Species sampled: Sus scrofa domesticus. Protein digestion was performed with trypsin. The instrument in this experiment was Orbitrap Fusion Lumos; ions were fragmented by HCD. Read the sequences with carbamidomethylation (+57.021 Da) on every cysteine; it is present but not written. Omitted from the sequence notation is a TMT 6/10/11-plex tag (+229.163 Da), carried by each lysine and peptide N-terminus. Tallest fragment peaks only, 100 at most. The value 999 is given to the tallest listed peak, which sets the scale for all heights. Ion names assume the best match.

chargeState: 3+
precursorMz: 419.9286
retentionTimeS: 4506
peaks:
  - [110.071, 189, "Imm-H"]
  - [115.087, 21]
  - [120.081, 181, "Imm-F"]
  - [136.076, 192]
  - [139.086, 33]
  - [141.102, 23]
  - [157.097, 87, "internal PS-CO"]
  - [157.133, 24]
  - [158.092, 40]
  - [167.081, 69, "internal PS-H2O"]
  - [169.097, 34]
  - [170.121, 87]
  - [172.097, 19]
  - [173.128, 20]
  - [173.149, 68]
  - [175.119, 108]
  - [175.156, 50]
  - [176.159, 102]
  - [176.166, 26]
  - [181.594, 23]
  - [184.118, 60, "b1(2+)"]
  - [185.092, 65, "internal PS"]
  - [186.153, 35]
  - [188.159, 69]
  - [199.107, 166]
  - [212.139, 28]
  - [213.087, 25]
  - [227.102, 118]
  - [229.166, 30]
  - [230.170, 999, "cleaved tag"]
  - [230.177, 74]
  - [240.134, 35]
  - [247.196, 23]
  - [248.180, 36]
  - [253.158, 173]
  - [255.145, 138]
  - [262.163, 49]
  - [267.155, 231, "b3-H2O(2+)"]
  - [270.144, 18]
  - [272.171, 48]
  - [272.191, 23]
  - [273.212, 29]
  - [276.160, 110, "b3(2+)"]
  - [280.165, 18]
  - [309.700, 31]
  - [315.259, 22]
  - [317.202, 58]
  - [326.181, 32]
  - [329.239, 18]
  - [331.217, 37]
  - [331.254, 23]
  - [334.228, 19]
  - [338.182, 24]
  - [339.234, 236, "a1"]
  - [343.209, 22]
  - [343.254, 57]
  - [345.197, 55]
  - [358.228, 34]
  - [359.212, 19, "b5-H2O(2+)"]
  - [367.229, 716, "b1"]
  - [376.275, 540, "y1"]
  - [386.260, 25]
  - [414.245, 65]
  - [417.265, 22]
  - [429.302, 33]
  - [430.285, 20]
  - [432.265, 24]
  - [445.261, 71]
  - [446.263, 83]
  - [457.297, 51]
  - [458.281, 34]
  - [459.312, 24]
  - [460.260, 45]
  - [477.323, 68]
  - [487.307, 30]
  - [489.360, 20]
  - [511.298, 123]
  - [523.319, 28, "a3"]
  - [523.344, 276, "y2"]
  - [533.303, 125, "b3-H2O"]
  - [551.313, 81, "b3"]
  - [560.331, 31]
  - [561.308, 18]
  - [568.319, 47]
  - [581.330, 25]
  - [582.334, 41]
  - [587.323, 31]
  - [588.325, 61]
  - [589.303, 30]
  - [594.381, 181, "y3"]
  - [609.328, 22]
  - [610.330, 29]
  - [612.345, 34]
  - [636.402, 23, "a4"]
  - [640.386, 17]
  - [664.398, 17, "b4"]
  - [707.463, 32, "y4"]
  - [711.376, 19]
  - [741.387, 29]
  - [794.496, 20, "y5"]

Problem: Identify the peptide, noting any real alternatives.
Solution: HPSLAFK (prob. 0.99)